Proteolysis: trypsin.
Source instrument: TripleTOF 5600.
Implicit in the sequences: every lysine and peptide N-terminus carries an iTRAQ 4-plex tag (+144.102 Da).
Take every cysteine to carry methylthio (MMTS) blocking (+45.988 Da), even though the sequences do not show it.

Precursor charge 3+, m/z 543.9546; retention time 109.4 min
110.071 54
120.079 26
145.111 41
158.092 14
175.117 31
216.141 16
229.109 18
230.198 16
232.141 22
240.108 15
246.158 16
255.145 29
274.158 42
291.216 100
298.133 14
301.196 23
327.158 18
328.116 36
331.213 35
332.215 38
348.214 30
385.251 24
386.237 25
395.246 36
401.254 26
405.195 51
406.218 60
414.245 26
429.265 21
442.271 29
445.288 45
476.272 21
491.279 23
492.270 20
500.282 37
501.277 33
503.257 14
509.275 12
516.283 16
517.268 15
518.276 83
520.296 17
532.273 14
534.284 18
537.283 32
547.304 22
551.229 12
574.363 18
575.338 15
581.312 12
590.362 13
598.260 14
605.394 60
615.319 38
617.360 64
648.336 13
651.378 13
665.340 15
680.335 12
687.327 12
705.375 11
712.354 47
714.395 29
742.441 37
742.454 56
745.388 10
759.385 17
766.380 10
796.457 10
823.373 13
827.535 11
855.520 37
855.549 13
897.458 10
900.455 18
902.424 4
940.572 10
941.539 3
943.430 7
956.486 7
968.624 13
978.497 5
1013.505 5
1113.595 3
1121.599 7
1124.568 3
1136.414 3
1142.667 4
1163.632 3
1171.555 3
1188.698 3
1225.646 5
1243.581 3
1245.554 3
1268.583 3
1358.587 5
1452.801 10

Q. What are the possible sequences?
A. EMLVISTPDDLPR
Posterior probability: 99%

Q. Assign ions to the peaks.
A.
145.111	cleaved tag
158.092	y1-NH3
175.117	y1
246.158	a1
255.145	y2-NH3
385.251	y3
405.195	b2
500.282	y4
518.276	b3
615.319	y5
712.354	y6
900.455	y8

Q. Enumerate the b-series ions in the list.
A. b2 and b3.

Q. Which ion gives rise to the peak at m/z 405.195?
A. The ion observed at m/z 405.195 is b2. It represents the first 2 residues (EM), charge 1+.

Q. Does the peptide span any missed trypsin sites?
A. No missed sites.

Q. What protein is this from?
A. Glucose-1-phosphate thymidylyltransferase (rfbA, A0A2W1K1N4), residues 50 to 62 (not unique: other genes encoding it, 1).